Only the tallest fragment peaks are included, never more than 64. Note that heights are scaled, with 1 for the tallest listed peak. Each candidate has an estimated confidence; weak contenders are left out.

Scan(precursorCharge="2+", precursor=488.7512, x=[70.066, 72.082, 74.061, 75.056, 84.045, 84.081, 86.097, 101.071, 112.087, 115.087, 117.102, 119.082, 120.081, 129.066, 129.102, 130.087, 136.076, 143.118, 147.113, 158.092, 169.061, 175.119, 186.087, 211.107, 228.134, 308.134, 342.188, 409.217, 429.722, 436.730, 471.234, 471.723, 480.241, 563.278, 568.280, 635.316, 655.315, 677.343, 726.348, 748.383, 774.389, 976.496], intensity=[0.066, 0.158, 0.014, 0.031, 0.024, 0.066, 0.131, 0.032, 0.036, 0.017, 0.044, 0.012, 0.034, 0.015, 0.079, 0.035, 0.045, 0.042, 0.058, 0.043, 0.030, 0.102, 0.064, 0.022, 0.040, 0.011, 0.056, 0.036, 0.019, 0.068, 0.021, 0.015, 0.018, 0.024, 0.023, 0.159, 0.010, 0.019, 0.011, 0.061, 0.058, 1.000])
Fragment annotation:
| m/z | ion |
|---|---|
| 70.066 | imm(P) |
| 84.045 | imm(E-H2O) |
| 101.071 | imm(Q) |
| 112.087 | imm(R-NH3) |
| 120.081 | imm(F) |
| 158.092 | a2 |
| 169.061 | b2-NH3 |
| 175.119 | y1 |
| 186.087 | b2 |
| 342.188 | b3 |
| 409.217 | y3 |
| 480.241 | parent-NH3++ |
| 568.280 | b5 |
| 635.316 | y5 |
| 655.315 | b6 |
| 774.389 | y6-NH3 |
| 976.496 | parent |
Best hit: GQRPESFR
Match confidence: 99%
Modifications: none
Mass error: -0.8 ppm
Intensity explained: 63%
Source protein: Sigma intracellular receptor 2 (Tmem97, Q8VD00)
Order not shown by the fragments: G1-Q2, P4-E5

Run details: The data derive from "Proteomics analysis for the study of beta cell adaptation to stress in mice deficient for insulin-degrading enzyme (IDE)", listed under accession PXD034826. The sample was obtained from Mus musculus. The digesting enzyme was trypsin. What were the spectra measured on? timsTOF. Fragment m/z values are singly charged equivalents where a charge could be assigned, and as recorded otherwise.